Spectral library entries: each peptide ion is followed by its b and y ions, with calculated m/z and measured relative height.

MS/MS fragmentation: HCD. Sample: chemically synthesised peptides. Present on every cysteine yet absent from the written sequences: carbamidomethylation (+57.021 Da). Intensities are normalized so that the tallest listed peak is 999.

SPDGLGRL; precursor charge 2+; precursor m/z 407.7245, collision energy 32
185.092 210 b2
300.119 60 b3
342.177 30 b7(2+)
345.224 210 y3
357.140 20 b4
364.208 430 y7(2+)
458.309 90 y4
515.330 799 y5
630.357 999 y6
727.410 70 y7

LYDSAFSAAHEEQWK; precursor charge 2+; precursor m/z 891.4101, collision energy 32
147.113 240 y1
277.155 270 b2
333.192 320 y2
392.182 390 b3
461.251 120 y3
479.214 160 b4
550.251 130 b5
590.293 300 y4
616.788 220 y10(2+)
652.307 210 y11(2+)
695.823 220 y12(2+)
719.336 380 y5
753.336 509 y13(2+)
834.868 130 y14(2+)
856.395 539 y6
927.432 569 y7
998.469 589 y8
1085.501 979 y9
1232.569 999 y10
1303.607 300 y11
1321.570 110 b12
1390.639 250 y12
1449.628 120 b13
1505.666 340 y13
1635.707 90 b14

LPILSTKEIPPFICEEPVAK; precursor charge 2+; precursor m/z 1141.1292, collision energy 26
324.228 50 b3
414.271 150 y4
437.312 40 b4
524.344 30 b5
543.314 30 y5
625.392 30 b6
753.487 140 b7
832.387 70 y7
882.529 190 b8
922.977 30 y16(2+)
934.497 20 b16(2+)
945.471 30 y8
979.519 60 y17(2+)
995.614 999 b9
1068.077 50 b19(2+)
1092.666 30 b10
1189.592 40 y10
1286.645 859 y11
1399.729 70 y12
1449.872 10 b13
1528.772 60 y13

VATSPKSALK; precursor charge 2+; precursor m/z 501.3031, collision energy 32
147.113 799 y1
171.113 749 b2
260.197 80 y2
272.160 190 b3
322.211 300 y6(2+)
365.727 260 y7(2+)
416.250 659 y8(2+)
418.266 100 y4
451.769 689 y9(2+)
546.361 50 y5
584.340 120 b6
643.414 749 y6
730.446 519 y7
742.409 180 b8
831.493 999 y8
855.493 210 b9
902.531 250 y9

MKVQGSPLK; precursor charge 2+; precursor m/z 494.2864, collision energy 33
147.113 280 y1
260.143 230 b2
260.197 60 y2
357.250 410 y3
359.211 200 b3
428.766 250 y8(2+)
444.282 70 y4
487.270 20 b4
501.303 270 y5
629.362 320 y6
631.323 80 b6
728.430 999 y7
841.460 50 b8
856.525 150 y8

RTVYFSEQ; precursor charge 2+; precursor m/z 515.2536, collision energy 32
147.076 999 y1
258.156 30 b2
276.119 50 y2
357.224 190 b3
363.151 30 y3
520.288 509 b4
667.356 539 b5
754.388 430 b6
883.431 829 b7

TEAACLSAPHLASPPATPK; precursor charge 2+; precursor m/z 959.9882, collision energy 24
147.113 23 y1
231.098 58 b2
244.166 581 y2
302.135 93 b3
345.213 105 y3
373.172 70 b4
513.303 58 y5
533.202 105 b5
610.356 523 y6
637.349 35 y13(2+)
646.286 116 b6
693.891 46 y14(2+)
697.388 232 y7
733.319 81 b7
768.425 163 y8
773.906 163 y15(2+)
787.885 23 b16(2+)
804.356 151 b8
809.424 163 y16(2+)
838.409 58 b17(2+)
844.943 197 y17(2+)
881.509 93 y9
901.408 23 b9
1018.568 46 y10
1038.467 58 b10
1115.621 999 y11
1151.551 105 b11
1186.658 186 y12
1222.589 151 b12
1273.690 372 y13
1309.620 267 b13
1386.774 81 y14
1546.805 46 y15
1574.763 128 b16
1675.811 209 b17

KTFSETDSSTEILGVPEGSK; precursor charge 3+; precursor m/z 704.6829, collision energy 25
517.262 320 y5
607.265 200 b11(2+)
616.330 120 y6
663.807 160 b12(2+)
673.352 999 y7
720.349 80 b13(2+)
786.436 360 y8
899.520 120 y9
983.432 40 b9
1213.522 360 b11
1326.606 160 b12

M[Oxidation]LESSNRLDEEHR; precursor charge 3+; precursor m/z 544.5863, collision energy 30
175.119 90 y1
261.127 110 b2
312.178 150 y2
390.169 50 b3
441.220 10 y3
534.763 40 y8(2+)
570.263 70 y4
578.279 90 y9(2+)
621.795 539 y10(2+)
685.290 30 y5
686.316 999 y11(2+)
742.858 250 y12(2+)

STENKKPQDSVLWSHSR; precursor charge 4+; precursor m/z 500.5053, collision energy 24
399.210 333 y3
486.242 999 y4
561.297 333 y14(3+)
604.311 666 y15(3+)
607.804 333 b11(2+)
664.346 666 b12(2+)

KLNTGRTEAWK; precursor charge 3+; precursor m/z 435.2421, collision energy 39
147.113 999 y1
242.186 75 b2
333.192 325 y2
404.229 175 y3
424.225 50 y7(2+)
450.749 125 b8(2+)
474.749 75 y8(2+)
486.267 50 b9(2+)
531.770 225 y9(2+)
533.272 50 y4
588.312 250 y10(2+)
634.320 75 y5
790.421 50 y6
847.442 200 y7
900.490 250 b8
948.490 325 y8
971.527 100 b9
1062.533 300 y9

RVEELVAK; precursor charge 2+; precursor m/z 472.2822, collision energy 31
147.113 599 y1
218.150 719 y2
256.177 10 b2
257.635 10 b4(2+)
314.177 40 b5(2+)
317.218 80 y3
363.711 30 b6(2+)
385.219 70 b3
430.302 60 y4
514.262 410 b4
559.345 20 y5
627.346 969 b5
688.388 20 y6
726.414 999 b6
787.456 30 y7
797.452 619 b7